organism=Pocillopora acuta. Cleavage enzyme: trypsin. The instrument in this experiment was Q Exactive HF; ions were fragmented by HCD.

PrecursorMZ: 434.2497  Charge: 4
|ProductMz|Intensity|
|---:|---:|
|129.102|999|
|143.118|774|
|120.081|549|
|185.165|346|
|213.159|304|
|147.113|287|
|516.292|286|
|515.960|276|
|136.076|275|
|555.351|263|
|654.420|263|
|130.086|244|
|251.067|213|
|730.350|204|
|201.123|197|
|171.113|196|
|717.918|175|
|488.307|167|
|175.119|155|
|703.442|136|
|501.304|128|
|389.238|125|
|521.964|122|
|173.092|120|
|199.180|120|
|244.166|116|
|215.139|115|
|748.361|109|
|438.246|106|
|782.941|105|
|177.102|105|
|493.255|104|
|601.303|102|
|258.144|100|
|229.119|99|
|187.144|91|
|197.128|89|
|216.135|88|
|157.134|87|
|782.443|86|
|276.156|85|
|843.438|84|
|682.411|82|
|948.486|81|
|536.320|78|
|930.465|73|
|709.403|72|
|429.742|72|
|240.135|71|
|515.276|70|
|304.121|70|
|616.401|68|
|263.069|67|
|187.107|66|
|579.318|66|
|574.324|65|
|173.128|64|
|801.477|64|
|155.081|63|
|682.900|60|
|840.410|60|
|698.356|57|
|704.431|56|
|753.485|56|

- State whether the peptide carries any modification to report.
  No, there is none to report.

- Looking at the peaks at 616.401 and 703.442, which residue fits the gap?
  The observed gap, 87.041, agrees with the residue mass of serine (S), 87.032.

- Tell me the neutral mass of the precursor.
  Multiplying (m/z − 1.00728) by 4 gives a neutral mass of 1732.970 Da.

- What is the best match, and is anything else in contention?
  AVEAVRYELSKVLEK
Certainty: 0.99
Also possible: none

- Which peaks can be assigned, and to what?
  y1-H2O = 129.102; y1-NH3 = 130.086; Y immonium = 136.076; a2 = 143.118; y1 = 147.113; b2 = 171.113; y2-H2O = 258.144; y2 = 276.156; y3 = 389.238; p-H2O++++ = 429.742; y4 = 488.307; y13+++ = 521.964; y5 = 616.401; y11++ = 682.411; y6 = 703.442; y12-NH3++ = 709.403; y12++ = 717.918; y13++ = 782.443; y13++ isotope = 782.941